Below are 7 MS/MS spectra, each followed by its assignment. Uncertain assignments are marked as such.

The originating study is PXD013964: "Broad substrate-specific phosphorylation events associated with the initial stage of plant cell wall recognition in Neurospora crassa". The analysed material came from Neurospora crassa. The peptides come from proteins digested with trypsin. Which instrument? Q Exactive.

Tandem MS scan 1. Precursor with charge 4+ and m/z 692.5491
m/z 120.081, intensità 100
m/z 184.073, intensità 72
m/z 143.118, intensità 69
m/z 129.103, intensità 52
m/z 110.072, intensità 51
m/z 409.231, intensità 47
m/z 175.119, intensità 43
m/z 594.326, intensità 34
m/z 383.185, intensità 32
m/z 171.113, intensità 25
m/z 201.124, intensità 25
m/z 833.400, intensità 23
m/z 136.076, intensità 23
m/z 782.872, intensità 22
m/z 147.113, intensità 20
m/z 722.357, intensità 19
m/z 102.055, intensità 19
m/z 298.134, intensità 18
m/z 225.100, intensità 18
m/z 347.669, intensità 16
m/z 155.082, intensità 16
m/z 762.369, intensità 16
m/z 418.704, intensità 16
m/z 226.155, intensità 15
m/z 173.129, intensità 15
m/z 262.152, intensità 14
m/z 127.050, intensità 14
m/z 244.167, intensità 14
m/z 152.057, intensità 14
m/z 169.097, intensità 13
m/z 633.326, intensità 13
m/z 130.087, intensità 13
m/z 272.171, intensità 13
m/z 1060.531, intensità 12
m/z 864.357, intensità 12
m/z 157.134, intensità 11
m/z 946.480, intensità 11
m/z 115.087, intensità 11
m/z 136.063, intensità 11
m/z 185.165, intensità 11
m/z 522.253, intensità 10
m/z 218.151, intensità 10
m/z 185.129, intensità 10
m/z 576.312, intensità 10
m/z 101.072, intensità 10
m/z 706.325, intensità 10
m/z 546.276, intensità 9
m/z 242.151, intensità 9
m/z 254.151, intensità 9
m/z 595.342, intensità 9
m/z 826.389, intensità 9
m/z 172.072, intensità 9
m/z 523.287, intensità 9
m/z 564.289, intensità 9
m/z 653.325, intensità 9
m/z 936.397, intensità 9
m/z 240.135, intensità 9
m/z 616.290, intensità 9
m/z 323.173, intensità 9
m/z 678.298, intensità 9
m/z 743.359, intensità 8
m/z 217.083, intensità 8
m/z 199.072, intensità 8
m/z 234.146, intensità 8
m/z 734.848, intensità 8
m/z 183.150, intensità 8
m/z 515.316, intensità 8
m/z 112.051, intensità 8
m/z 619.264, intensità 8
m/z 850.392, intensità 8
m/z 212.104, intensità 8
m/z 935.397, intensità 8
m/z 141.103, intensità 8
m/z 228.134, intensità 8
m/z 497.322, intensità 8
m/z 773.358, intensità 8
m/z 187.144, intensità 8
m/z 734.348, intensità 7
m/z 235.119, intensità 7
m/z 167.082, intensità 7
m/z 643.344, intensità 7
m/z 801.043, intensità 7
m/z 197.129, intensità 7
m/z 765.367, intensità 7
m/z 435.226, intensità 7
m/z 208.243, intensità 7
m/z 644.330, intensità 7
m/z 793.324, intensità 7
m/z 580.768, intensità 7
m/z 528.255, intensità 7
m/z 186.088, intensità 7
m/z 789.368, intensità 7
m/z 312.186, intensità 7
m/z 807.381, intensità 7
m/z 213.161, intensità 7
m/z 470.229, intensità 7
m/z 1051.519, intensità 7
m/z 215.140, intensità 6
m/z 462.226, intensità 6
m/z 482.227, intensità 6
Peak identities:
| m/z | ion |
|---|---|
| 175.119 | y1+ |
| 409.231 | y3+ |
| 633.326 | y5+ |
| 762.369 | y6+ |
| 833.400 | y7+ |
| 946.480 | y8+ |
| 1060.531 | y9+ |
| 678.298 | y25++++ |
| 171.113 | b2+ |
| 228.134 | b3+ |
| 616.290 | y5-NH3+ |
| 522.253 | y9-NH3++ |
| 734.348 | y14-H3PO4++ |
| 782.872 | y15-H3PO4++ |
| 826.389 | y16-H3PO4++ |
| 706.325 | b8-H3PO4+ |
| 807.381 | b9-H3PO4+ |
| 143.118 | a2+ |
| 212.104 | int PGG |
| 101.072 | Q immonium |
| 102.055 | E immonium |
| 110.072 | H immonium |
| 734.848 | y14-H3PO4++ iso1 |
Ranked matches:
* GLGSS[Phospho]HGQTLSPGGS[Phospho]SHNLAESHPHR (0.20)
* GLGS[Phospho]SHGQTLSPGGS[Phospho]SHNLAESHPHR (0.15)
* GLGSS[Phospho]HGQTLSPGGSS[Phospho]HNLAESHPHR (0.15)
* GLGS[Phospho]SHGQTLSPGGSS[Phospho]HNLAESHPHR (0.15)
The site of the modification is ambiguous.
Observed mass: 2766.167 Da

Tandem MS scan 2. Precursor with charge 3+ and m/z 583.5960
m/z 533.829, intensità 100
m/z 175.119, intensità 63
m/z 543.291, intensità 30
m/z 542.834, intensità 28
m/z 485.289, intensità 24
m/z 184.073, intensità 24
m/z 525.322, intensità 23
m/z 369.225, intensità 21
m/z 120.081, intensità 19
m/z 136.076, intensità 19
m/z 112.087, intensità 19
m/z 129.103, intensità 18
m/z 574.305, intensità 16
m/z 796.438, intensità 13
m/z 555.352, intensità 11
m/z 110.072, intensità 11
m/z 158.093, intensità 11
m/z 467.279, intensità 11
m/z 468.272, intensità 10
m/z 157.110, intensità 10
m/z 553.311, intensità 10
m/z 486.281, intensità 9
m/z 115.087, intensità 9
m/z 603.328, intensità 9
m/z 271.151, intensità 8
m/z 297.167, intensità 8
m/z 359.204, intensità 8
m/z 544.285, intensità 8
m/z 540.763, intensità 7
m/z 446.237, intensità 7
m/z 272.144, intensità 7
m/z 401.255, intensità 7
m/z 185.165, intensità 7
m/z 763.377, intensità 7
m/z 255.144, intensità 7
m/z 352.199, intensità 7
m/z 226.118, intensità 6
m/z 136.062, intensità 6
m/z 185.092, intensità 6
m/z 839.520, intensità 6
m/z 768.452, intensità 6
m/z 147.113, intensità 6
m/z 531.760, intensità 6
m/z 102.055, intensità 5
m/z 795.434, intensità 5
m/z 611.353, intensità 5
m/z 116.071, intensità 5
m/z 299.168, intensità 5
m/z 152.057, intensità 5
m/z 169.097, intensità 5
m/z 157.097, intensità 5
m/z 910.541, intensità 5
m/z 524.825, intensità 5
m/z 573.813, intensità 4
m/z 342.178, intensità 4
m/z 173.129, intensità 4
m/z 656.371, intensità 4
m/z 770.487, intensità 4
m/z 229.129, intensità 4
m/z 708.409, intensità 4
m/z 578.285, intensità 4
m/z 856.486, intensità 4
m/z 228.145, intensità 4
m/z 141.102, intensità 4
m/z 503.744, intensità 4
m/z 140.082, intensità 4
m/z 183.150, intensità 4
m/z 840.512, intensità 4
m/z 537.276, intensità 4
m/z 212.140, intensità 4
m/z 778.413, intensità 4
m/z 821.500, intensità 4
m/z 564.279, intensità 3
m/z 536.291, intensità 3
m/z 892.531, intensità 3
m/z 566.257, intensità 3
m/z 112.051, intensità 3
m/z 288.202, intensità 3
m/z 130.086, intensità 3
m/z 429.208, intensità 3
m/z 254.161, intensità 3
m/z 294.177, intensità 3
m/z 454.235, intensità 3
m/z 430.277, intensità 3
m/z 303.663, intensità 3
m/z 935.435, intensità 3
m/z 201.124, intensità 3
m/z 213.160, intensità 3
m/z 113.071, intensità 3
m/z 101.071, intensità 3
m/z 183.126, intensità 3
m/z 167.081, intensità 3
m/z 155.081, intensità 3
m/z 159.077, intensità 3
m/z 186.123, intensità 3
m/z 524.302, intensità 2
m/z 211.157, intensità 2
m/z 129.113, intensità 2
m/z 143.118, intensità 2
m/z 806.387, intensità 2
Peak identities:
| m/z | ion |
|---|---|
| 175.119 | y1+ |
| 359.204 | y3+ |
| 446.237 | y4+ |
| 543.291 | y5+ |
| 272.144 | y5++ |
| 763.377 | y7+ |
| 935.435 | y9+ |
| 271.151 | b2+ |
| 486.281 | b4+ |
| 157.110 | y1-H2O+ |
| 158.093 | y1-NH3+ |
| 342.178 | y3-NH3+ |
| 429.208 | y4-NH3+ |
| 468.272 | b4-H2O+ |
| 129.113 | a1+ |
| 112.087 | R-NH3 immonium |
| 120.081 | F immonium |
| 136.076 | Y immonium |
Ranked matches:
* RNSKFT[Phospho]GDGYPSPSR (0.65)
* RNS[Phospho]KFTGDGYPSPSR (0.25)
The site of the modification is ambiguous.
Protein's organism: Neurospora crassa
Observed mass: 1747.766 Da

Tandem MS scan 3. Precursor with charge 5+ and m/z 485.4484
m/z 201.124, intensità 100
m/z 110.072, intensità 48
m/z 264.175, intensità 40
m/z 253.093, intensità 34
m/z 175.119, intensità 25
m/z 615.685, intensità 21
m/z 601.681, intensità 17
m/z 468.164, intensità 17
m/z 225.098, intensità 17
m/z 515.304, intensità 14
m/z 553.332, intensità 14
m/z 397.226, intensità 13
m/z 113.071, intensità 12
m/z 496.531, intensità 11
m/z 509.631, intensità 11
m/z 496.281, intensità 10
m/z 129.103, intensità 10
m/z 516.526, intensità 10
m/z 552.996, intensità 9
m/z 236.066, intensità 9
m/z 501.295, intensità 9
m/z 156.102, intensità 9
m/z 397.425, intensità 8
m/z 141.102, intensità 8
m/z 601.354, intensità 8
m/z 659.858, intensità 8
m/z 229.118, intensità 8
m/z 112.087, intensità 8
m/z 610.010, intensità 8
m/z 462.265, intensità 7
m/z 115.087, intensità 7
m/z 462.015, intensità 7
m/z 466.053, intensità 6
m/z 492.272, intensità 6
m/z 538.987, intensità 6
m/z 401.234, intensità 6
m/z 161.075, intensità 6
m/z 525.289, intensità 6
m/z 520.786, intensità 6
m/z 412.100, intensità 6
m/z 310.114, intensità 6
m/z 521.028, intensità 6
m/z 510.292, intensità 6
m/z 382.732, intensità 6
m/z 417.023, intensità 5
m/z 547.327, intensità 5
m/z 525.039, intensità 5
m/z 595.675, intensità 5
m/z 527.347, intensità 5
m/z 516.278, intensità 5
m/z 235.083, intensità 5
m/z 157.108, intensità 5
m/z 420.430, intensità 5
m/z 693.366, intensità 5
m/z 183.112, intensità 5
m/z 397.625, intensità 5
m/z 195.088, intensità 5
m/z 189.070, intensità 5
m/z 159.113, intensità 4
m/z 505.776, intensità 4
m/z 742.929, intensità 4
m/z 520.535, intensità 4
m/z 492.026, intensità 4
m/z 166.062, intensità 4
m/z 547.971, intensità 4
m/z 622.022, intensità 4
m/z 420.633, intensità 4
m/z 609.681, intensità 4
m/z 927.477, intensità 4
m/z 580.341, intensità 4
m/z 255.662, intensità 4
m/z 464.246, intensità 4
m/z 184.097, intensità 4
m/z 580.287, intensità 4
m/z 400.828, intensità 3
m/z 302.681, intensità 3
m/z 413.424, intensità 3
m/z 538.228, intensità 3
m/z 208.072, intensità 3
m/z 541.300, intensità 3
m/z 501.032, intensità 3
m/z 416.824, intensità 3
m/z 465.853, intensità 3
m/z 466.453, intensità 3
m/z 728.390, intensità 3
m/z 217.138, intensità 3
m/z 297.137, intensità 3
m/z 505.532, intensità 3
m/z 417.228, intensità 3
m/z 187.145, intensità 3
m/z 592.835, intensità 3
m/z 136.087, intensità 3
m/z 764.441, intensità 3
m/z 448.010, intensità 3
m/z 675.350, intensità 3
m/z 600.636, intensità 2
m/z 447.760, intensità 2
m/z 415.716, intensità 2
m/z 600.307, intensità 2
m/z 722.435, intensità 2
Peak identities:
| m/z | ion |
|---|---|
| 175.119 | y1+ |
| 527.347 | y4+ |
| 264.175 | y4++ |
| 728.390 | y12++ |
| 547.971 | y14+++ |
| 416.824 | y18^5 |
| 229.118 | b2+ |
| 538.228 | b5+ |
| 157.108 | y1-H2O+ |
| 255.662 | y4-NH3++ |
| 382.732 | y7-H3PO4++ |
| 601.354 | y11-H3PO4++ |
| 201.124 | a2+ |
| 465.853 | parent-H3PO4^5 |
| 310.114 | int DHG |
| 110.072 | H immonium |
| 112.087 | R-NH3 immonium |
| 417.023 | y18^5 iso1 |
| 417.228 | y18^5 iso2 |
| 466.053 | parent-H3PO4^5 iso1 |
Ranked matches:
* DIDHGMISVRPPSRPAS[Phospho]PVRR (0.90)
Protein's organism: Neurospora crassa
Observed mass: 2422.206 Da

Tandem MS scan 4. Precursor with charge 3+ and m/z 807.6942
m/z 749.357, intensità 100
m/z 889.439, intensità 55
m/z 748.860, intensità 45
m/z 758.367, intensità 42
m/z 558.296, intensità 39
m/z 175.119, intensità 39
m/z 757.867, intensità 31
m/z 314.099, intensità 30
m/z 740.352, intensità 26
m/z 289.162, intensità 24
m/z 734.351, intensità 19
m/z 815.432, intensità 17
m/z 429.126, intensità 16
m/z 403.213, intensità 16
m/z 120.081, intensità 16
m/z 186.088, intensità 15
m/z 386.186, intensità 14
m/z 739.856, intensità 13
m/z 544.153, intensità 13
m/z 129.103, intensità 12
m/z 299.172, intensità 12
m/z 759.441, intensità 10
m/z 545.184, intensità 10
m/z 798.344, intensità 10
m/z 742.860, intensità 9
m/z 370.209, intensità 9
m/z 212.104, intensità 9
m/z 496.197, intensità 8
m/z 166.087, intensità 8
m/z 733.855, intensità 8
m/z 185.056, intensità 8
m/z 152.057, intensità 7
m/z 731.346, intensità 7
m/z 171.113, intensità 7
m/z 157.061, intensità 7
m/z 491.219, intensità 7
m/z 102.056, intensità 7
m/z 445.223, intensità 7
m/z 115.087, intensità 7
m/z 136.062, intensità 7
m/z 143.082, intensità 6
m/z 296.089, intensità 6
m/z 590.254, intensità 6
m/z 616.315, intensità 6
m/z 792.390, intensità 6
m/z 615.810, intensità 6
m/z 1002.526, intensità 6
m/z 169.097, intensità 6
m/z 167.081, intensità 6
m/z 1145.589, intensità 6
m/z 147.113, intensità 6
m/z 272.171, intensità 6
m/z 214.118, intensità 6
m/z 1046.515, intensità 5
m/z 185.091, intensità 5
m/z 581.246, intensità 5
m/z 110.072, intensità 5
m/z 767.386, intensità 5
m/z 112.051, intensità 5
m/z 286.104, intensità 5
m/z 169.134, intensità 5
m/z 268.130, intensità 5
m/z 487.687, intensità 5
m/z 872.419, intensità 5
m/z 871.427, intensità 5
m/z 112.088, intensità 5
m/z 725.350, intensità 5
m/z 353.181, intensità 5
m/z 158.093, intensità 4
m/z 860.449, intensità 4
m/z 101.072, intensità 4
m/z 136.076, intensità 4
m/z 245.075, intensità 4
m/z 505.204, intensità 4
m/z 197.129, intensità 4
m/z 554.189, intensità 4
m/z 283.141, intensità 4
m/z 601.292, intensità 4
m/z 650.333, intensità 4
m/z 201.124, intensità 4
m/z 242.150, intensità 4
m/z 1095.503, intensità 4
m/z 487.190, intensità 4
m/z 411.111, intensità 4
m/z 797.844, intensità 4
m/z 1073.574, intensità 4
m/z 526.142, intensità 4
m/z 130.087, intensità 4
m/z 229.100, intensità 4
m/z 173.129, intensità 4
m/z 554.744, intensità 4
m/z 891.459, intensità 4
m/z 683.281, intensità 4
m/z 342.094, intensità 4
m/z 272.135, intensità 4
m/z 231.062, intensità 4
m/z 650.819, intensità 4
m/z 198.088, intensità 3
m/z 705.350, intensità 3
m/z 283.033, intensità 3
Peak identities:
| m/z | ion |
|---|---|
| 175.119 | y1+ |
| 289.162 | y2+ |
| 491.219 | y4+ |
| 705.350 | y6+ |
| 353.181 | y6++ |
| 792.390 | y7+ |
| 889.439 | y8+ |
| 445.223 | y8++ |
| 1002.526 | y9+ |
| 1073.574 | y10+ |
| 554.189 | b10++ |
| 158.093 | y1-NH3+ |
| 272.135 | y2-NH3+ |
| 871.427 | y8-H2O+ |
| 872.419 | y8-NH3+ |
| 505.204 | b10-H3PO4++ |
| 545.184 | b10-H2O++ |
| 554.744 | b11-H3PO4++ |
| 590.254 | b12-H3PO4++ |
| 101.072 | a1+ |
| 214.118 | int AAA |
| 242.150 | int VAA |
| 110.072 | H immonium |
| 112.088 | R-NH3 immonium |
Ranked matches:
* QHQDAS[Phospho]GSDTVAAALPSTLSDNR (0.45)
* QHQDASGSDT[Phospho]VAAALPSTLSDNR (0.30)
* QHQDASGS[Phospho]DTVAAALPSTLSDNR (0.25)
The site of the modification is ambiguous.
Protein's organism: Neurospora crassa
Observed mass: 2420.061 Da

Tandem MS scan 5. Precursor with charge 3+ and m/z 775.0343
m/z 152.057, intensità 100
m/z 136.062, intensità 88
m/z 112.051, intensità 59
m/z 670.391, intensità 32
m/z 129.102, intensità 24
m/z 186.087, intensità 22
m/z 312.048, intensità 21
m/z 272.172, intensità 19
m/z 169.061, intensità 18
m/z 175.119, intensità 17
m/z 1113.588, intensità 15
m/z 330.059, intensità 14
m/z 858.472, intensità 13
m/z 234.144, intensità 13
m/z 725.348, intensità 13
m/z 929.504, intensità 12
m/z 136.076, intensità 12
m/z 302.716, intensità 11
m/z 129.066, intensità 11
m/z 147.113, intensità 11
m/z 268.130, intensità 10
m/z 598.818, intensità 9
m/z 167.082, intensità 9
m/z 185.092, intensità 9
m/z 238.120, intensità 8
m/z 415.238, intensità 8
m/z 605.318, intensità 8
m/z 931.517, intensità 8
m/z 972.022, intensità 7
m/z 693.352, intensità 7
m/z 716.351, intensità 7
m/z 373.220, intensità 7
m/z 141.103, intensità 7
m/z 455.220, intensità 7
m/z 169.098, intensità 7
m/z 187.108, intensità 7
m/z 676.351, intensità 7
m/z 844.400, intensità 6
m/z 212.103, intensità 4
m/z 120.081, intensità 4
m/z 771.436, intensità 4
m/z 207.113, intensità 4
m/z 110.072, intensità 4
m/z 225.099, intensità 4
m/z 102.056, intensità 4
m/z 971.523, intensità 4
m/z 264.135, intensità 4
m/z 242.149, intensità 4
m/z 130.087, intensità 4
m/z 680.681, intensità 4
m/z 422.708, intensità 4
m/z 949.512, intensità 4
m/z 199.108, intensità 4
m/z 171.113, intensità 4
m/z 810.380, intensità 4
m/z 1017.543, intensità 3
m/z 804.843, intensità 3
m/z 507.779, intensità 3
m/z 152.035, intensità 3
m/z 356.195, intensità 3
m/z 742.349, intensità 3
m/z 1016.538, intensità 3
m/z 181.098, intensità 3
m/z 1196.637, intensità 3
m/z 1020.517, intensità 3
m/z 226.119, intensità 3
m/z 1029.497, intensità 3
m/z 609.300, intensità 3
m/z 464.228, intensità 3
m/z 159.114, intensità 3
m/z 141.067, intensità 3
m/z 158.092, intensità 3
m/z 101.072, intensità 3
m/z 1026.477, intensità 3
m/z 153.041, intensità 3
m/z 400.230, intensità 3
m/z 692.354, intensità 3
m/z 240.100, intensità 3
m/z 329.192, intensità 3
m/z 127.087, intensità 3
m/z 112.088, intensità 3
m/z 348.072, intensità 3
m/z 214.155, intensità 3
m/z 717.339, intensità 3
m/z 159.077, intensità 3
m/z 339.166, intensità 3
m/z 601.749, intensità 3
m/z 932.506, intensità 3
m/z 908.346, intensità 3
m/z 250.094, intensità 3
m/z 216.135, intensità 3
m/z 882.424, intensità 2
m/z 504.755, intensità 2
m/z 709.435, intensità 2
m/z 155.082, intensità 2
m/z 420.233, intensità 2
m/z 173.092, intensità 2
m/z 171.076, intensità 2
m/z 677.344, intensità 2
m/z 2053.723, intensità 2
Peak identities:
| m/z | ion |
|---|---|
| 175.119 | y1+ |
| 373.220 | y3+ |
| 670.391 | y6+ |
| 771.436 | y7+ |
| 858.472 | y8+ |
| 929.504 | y9+ |
| 1016.538 | y10+ |
| 1113.588 | y11+ |
| 186.087 | b2+ |
| 1029.497 | b9+ |
| 356.195 | y3-NH3+ |
| 1196.637 | y12-H3PO4+ |
| 598.818 | y12-H3PO4++ |
| 1020.517 | y19-H3PO4++ |
| 169.061 | b2-NH3+ |
| 605.318 | b6-H3PO4+ |
| 931.517 | b9-H3PO4+ |
| 158.092 | a2+ |
| 101.072 | Q immonium |
| 112.088 | R-NH3 immonium |
| 1017.543 | y10+ iso1 |
Ranked matches:
* GQPPRS[Phospho]PTKT[Phospho]PSASTPSLPTR (0.95)
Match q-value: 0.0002
Protein's organism: Neurospora crassa
Observed mass: 2322.081 Da

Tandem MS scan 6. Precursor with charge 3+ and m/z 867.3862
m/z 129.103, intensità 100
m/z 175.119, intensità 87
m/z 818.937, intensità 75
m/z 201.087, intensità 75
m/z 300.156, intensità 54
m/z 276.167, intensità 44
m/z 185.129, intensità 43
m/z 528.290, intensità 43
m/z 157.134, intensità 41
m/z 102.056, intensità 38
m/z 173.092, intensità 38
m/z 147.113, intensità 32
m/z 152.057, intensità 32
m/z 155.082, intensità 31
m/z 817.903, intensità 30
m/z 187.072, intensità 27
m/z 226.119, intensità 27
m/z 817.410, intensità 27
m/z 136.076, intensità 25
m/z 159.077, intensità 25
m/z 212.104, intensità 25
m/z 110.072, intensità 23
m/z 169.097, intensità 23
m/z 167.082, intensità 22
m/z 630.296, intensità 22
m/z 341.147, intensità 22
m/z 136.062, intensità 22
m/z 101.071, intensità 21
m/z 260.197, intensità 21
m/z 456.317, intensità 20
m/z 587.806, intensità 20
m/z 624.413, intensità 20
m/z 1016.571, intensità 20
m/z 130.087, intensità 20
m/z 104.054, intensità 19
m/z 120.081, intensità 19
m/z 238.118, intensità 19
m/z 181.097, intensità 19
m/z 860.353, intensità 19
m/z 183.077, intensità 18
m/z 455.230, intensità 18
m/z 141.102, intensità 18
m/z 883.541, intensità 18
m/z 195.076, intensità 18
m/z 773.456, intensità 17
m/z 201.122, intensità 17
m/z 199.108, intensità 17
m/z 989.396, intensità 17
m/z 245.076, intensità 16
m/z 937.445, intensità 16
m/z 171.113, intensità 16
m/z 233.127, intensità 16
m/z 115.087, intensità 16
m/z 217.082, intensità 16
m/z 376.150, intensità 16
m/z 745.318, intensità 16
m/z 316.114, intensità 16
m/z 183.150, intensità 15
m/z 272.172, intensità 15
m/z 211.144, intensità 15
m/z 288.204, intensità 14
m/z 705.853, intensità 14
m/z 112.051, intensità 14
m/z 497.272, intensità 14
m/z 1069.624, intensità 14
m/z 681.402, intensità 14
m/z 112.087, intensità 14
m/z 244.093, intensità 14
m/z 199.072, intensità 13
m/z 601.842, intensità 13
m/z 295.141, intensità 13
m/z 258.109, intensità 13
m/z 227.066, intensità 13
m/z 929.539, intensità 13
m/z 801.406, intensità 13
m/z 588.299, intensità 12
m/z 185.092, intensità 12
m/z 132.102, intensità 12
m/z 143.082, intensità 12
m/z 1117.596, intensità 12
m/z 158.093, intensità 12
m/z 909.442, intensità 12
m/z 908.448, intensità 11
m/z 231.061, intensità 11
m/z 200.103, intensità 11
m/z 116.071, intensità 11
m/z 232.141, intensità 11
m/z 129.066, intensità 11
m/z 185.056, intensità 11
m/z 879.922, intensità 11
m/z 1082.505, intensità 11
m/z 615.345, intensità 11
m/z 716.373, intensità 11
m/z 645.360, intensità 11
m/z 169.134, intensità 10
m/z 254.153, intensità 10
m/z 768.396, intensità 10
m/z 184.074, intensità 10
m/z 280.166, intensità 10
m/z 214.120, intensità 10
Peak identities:
| m/z | ion |
|---|---|
| 175.119 | y1+ |
| 288.204 | y2+ |
| 645.360 | y5+ |
| 773.456 | y6+ |
| 929.539 | y8+ |
| 1016.571 | y9+ |
| 716.373 | y13++ |
| 185.129 | b2+ |
| 300.156 | b3+ |
| 158.093 | y1-NH3+ |
| 879.922 | y16-H3PO4++ |
| 937.445 | y17-H3PO4++ |
| 157.134 | a2+ |
| 101.071 | Q immonium |
| 102.056 | E immonium |
| 112.087 | R-NH3 immonium |
Ranked matches:
* LADAEEDS[Phospho]EEADQTSGVKEEVLR (0.50)
* LADAEEDSEEADQT[Phospho]SGVKEEVLR (0.35)
The site of the modification is ambiguous.
Protein's organism: Neurospora crassa
Observed mass: 2599.137 Da

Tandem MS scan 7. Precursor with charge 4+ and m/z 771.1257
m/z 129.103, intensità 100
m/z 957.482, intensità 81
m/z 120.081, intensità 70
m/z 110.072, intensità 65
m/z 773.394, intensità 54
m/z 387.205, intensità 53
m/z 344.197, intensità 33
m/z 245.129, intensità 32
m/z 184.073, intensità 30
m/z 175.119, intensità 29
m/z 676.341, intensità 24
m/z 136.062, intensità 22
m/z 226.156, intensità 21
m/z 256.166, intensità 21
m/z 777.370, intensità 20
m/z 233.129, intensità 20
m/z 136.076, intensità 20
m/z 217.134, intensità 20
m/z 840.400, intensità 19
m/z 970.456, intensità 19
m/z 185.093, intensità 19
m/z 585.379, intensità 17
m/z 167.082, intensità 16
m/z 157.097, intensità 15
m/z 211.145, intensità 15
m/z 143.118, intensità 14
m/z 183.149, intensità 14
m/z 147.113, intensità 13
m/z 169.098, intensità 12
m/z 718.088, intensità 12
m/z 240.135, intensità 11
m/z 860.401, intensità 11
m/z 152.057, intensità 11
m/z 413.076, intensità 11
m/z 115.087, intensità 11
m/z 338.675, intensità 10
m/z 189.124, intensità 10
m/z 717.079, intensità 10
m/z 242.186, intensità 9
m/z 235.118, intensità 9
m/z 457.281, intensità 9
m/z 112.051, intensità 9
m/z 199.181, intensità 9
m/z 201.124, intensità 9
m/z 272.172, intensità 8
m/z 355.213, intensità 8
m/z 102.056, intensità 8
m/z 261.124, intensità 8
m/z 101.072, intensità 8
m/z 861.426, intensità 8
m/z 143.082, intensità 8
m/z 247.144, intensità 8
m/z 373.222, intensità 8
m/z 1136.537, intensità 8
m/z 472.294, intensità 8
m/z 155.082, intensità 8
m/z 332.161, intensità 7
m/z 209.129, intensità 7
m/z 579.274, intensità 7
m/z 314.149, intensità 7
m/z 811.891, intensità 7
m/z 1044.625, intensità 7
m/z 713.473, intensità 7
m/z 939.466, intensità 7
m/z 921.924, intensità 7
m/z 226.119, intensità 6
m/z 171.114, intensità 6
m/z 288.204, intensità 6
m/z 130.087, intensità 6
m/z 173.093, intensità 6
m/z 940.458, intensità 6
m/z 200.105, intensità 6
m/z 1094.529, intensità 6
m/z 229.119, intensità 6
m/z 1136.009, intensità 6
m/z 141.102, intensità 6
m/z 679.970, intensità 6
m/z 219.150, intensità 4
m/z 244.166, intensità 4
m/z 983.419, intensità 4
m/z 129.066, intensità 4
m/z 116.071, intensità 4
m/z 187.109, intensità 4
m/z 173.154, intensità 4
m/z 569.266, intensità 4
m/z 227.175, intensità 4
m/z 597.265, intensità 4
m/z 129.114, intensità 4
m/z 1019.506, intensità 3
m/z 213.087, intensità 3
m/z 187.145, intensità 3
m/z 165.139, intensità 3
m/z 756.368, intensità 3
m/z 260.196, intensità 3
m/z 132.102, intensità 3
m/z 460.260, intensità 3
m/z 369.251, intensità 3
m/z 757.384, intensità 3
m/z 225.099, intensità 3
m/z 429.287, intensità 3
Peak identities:
| m/z | ion |
|---|---|
| 175.119 | y1+ |
| 676.341 | y6+ |
| 338.675 | y6++ |
| 773.394 | y7+ |
| 387.205 | y7++ |
| 957.482 | y9+ |
| 1094.529 | y10+ |
| 777.370 | y15++ |
| 679.970 | y19+++ |
| 226.156 | b2+ |
| 373.222 | b3+ |
| 472.294 | b4+ |
| 585.379 | b5+ |
| 713.473 | b6+ |
| 1044.625 | b9+ |
| 756.368 | y7-NH3+ |
| 939.466 | y9-H2O+ |
| 940.458 | y9-NH3+ |
| 811.891 | y16-H3PO4++ |
| 840.400 | y17-H3PO4++ |
| 921.924 | y18-H3PO4++ |
| 970.456 | y19-H3PO4++ |
| 209.129 | b2-NH3+ |
| 355.213 | b3-H2O+ |
| 155.082 | int PG |
| 157.097 | int PS-CO |
| 167.082 | int PS-H2O |
| 185.093 | int PS |
| 217.134 | int PF-CO |
| 219.150 | int FV-CO |
| 225.099 | int SH |
| 233.129 | int PY-CO |
| 235.118 | int HP |
| 242.186 | int LK |
| 245.129 | int PF |
| 247.144 | int FV |
| 261.124 | int PY |
| 314.149 | int PSF-H2O |
| 332.161 | int PSF |
| 344.197 | int PFV |
| 457.281 | int PFVL |
| 460.260 | int KPSF |
| 597.265 | int PSSTSH |
| 110.072 | H immonium |
| 120.081 | F immonium |
| 129.114 | R immonium |
| 136.076 | Y immonium |
Ranked matches:
* KPFVLKPSFPYGS[Phospho]PSSTSHPSPPGPSYR (0.95)
Protein's organism: Neurospora crassa
Observed mass: 3080.474 Da